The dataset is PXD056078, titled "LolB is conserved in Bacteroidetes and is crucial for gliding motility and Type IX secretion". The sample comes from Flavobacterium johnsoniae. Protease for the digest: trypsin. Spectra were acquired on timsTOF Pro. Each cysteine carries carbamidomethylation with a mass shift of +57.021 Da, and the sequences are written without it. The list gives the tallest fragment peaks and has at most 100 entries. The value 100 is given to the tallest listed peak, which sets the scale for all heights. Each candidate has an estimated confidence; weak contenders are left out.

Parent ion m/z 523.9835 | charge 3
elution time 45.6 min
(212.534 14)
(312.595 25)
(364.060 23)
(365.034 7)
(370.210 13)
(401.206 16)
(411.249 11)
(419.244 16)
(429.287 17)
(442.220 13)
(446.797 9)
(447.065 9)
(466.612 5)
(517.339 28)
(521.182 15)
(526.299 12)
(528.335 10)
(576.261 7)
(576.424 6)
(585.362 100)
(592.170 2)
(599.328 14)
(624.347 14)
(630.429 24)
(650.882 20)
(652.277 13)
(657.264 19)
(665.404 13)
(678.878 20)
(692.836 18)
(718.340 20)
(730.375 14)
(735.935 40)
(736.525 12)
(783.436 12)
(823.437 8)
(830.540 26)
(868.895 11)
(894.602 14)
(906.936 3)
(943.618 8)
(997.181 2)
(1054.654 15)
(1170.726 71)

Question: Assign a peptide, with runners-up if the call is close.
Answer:
  VGIMPEITVIELKK (99%)

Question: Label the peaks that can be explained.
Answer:
585.362,y10²⁺
735.935,y13²⁺
517.339,y4
830.540,y7
630.429,y5
650.882,y11²⁺
1054.654,y9-H2O
823.437,b8-H2O
943.618,y8

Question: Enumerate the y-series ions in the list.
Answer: y4, y5, y7, y8, y10, y11 and y13.

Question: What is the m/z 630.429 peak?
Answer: m/z 630.429 is identified as y5, representing the last 5 residues (IELKK), charge 1+.

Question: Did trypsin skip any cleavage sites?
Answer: Uncut after K13; total 1.